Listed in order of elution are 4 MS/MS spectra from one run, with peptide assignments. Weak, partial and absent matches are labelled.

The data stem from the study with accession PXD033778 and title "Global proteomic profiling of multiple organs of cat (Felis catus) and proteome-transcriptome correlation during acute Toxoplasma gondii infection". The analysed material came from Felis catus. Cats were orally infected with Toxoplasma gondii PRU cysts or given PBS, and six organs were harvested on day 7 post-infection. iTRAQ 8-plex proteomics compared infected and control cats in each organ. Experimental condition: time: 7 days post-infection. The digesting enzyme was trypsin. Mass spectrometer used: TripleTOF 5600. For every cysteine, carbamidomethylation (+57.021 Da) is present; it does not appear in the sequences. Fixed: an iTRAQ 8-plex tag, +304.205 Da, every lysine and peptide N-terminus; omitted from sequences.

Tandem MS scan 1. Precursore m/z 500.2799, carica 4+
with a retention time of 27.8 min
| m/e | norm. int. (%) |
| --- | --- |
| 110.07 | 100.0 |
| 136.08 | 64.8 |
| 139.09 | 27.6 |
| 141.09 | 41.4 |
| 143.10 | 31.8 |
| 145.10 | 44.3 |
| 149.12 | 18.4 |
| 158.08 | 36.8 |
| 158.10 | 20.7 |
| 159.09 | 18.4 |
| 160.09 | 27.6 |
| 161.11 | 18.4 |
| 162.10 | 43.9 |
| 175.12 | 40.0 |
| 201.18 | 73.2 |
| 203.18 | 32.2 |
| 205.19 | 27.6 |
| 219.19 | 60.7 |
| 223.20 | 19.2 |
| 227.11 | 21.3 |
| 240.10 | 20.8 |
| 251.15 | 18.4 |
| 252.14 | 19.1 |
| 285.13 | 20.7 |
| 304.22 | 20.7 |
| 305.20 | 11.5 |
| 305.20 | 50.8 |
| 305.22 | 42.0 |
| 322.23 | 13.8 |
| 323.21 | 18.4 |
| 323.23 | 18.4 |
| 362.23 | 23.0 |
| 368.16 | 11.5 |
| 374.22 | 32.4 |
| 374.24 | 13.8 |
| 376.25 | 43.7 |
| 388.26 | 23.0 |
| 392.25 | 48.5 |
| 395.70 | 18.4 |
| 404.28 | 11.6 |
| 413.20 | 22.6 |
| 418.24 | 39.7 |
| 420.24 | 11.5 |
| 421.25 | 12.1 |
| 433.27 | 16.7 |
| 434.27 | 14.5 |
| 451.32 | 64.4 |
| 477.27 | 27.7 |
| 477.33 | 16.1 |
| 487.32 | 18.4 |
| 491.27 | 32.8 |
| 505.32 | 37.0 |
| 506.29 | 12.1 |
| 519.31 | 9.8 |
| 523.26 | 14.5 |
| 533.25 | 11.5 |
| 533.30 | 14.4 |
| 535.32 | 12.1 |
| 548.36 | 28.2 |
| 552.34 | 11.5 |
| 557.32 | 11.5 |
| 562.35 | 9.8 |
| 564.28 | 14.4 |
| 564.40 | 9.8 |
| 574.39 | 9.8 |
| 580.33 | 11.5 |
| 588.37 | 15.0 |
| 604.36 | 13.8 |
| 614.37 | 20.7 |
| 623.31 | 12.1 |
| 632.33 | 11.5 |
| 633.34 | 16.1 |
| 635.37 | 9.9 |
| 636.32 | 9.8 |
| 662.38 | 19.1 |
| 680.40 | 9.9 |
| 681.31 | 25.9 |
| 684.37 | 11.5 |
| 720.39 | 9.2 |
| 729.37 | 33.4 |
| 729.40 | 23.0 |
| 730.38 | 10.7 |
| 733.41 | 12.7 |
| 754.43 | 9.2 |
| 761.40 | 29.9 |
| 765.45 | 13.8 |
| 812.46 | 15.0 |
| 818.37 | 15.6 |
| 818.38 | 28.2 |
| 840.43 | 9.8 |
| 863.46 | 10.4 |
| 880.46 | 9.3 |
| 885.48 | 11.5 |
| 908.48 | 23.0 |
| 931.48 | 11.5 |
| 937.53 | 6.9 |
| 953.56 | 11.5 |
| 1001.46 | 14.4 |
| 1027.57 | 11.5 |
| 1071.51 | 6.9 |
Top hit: AEQQFHPEIYK (0.70); else none of these (0.30)
Neutral mass: 1997.090 Da
What each peak is: y1 = 451.32; y2 = 614.37; y5 = 953.56; b1 = 376.25; b3 = 633.34; b4 = 761.40; b5 = 908.48; b6^2+ = 523.26; b8^2+ = 636.32; y4-NH3^2+ = 420.24; a4 = 733.41; immonium H = 110.07; immonium Y = 136.08

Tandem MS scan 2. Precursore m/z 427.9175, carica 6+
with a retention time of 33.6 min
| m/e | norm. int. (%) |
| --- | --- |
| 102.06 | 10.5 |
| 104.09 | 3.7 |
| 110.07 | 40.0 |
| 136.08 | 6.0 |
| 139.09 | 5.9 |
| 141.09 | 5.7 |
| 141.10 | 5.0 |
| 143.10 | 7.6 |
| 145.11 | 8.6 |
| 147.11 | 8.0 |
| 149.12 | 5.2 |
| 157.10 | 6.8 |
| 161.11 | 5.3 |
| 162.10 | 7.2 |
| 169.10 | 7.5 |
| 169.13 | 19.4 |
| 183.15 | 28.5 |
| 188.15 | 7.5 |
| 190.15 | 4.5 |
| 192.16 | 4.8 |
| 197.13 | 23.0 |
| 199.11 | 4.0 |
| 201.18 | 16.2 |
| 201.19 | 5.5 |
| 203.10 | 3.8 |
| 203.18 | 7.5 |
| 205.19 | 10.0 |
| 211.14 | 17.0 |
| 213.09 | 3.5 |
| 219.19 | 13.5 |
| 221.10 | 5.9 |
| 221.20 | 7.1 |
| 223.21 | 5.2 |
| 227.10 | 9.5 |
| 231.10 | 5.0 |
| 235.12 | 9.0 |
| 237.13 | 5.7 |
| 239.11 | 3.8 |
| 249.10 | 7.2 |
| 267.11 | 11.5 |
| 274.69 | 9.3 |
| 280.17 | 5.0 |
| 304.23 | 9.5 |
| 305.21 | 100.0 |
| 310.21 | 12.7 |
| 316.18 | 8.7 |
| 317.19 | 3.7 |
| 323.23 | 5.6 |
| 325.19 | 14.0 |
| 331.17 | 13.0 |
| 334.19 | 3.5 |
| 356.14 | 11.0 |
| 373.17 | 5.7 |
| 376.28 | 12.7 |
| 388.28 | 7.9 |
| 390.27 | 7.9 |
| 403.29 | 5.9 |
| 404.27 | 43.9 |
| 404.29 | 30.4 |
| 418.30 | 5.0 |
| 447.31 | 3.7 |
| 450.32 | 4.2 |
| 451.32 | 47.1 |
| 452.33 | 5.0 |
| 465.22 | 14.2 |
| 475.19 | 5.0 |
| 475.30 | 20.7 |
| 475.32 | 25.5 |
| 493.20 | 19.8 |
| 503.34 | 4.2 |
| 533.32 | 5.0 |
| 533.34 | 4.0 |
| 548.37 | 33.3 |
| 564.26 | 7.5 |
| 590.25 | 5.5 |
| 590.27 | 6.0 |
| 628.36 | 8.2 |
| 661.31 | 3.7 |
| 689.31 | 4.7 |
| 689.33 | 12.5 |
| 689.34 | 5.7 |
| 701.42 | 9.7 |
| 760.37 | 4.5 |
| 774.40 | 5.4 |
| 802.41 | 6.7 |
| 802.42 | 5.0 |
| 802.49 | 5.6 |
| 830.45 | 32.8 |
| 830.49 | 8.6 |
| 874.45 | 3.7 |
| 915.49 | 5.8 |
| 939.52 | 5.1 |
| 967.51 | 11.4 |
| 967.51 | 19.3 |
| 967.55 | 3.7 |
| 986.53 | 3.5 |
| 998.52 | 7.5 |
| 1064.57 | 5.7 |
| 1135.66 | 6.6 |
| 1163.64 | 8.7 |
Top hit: VAPEEHPVLLTEAPLNPK (0.99)
Formula: C103[13C]14H192N28[15N]2O33
Neutral mass: 2561.461 Da
What each peak is: y1 = 451.32; y2 = 548.37; y2^2+ = 274.69; b1 = 404.27; b2 = 475.32; b4 = 701.42; b5 = 830.45; b6 = 967.51; b7 = 1064.57; b8 = 1163.64; a1 = 376.28; a6 = 939.52; int. PVL = 310.21; int. PLN = 325.19; int. PEE = 356.14; int. PEEH = 493.20; int. PEEHPV = 689.33; immonium E = 102.06; immonium H = 110.07

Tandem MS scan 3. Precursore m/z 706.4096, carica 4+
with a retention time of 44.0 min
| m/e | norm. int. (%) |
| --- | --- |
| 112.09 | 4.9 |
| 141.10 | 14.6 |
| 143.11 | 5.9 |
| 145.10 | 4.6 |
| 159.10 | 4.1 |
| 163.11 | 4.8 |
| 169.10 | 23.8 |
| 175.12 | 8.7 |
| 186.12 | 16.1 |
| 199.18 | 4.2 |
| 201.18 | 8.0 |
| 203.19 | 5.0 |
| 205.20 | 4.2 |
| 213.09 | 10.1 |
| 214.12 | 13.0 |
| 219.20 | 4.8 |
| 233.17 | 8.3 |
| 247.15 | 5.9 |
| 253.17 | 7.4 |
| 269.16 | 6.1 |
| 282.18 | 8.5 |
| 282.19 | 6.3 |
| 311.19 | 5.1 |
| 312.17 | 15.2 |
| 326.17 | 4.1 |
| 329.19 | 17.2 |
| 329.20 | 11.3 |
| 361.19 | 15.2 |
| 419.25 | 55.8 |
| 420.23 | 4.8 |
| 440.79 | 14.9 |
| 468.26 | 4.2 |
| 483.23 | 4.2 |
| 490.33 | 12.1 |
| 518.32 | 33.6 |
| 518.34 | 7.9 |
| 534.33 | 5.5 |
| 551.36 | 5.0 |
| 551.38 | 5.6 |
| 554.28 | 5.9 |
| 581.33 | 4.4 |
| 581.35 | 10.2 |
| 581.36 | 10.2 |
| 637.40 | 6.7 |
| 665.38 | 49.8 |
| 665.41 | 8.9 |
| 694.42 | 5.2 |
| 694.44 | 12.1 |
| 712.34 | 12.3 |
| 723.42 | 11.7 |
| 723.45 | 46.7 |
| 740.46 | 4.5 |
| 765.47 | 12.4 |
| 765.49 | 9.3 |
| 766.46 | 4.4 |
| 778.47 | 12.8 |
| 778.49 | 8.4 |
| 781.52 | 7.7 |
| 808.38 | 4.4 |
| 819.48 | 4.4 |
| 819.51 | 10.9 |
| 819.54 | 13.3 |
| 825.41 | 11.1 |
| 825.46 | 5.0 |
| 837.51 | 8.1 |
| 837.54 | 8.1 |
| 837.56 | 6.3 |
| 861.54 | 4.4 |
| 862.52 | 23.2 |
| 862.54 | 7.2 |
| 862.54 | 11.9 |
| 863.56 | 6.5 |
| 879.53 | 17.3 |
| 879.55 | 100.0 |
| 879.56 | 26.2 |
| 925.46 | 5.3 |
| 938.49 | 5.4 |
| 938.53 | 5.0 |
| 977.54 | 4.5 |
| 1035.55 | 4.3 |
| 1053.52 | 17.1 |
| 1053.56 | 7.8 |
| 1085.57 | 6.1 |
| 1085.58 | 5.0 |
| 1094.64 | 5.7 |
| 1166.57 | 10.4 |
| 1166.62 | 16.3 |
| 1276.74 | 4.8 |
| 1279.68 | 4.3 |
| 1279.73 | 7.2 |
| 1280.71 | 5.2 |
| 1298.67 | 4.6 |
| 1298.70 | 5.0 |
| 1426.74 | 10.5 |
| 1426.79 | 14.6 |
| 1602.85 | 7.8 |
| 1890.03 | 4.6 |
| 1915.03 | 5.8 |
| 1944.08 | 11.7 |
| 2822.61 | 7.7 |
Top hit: NVFIIGATNRPDIIDPAILRPGR (0.90)
Formula: C120[13C]7H212N37[15N]O34
Protein's organism: Felis catus
Neutral mass: 2821.609 Da
What each peak is: y1 = 175.12; y3 = 329.19; y8 = 879.55; b1 = 419.25; b2 = 518.32; b3 = 665.38; b4 = 778.47; b12 = 1602.85; b15 = 1944.08; y3-NH3 = 312.17; y4-NH3 = 468.26; y5-NH3 = 581.35; y6-NH3 = 694.44; y7-NH3 = 765.47; y8-NH3 = 862.52; y9-NH3 = 977.54; y18-NH3 = 1915.03; a2 = 490.33; a3 = 637.40; parent = 2822.61; int. PAI = 282.18; int. PAILR = 551.36; int. PDIID = 554.28

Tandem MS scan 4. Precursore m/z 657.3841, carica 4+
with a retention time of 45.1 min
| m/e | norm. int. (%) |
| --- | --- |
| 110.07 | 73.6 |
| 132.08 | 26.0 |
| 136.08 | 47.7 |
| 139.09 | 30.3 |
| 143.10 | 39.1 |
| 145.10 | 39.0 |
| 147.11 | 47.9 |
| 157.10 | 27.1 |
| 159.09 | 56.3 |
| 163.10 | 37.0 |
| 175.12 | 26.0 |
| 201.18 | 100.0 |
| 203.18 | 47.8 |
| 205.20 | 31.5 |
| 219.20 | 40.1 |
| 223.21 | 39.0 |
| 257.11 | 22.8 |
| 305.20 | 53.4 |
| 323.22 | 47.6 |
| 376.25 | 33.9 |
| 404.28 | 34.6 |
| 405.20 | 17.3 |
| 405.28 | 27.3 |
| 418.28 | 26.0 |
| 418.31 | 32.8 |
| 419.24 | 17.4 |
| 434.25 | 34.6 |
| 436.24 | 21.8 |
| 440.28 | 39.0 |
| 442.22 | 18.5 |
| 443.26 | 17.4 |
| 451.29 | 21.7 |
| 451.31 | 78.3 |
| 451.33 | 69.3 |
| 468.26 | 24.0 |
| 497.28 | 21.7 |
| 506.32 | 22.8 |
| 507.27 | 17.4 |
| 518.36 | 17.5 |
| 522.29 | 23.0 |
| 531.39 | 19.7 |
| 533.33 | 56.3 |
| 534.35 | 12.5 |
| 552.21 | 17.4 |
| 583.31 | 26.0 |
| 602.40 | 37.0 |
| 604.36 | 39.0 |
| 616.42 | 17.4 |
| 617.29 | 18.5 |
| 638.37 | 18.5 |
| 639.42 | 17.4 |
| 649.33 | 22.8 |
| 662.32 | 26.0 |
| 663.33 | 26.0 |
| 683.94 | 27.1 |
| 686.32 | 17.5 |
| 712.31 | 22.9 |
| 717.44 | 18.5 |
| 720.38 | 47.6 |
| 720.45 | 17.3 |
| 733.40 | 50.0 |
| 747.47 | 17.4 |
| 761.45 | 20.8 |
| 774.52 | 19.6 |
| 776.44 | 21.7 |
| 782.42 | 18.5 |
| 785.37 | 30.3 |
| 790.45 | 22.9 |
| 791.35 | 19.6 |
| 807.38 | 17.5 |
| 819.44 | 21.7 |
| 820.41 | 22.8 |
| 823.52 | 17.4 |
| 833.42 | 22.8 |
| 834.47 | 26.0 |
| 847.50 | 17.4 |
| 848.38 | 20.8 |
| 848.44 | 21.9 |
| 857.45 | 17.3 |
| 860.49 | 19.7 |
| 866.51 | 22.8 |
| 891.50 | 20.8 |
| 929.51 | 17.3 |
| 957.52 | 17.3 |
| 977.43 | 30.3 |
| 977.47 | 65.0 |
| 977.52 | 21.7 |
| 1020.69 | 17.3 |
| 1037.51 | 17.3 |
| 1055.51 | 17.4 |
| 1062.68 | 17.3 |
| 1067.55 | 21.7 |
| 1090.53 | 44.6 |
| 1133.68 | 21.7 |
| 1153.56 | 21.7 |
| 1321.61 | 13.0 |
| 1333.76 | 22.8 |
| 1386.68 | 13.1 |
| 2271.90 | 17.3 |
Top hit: EVAEDELVAAEGLLKK (0.75); else none of these (0.25)
Neutral mass: 2625.507 Da
What each peak is: y1 = 451.33; y7^2+ = 683.94; b1 = 434.25; b2 = 533.33; b3 = 604.36; b4 = 733.40; b5 = 848.44; b6 = 977.47; y6-H2O^2+ = 639.42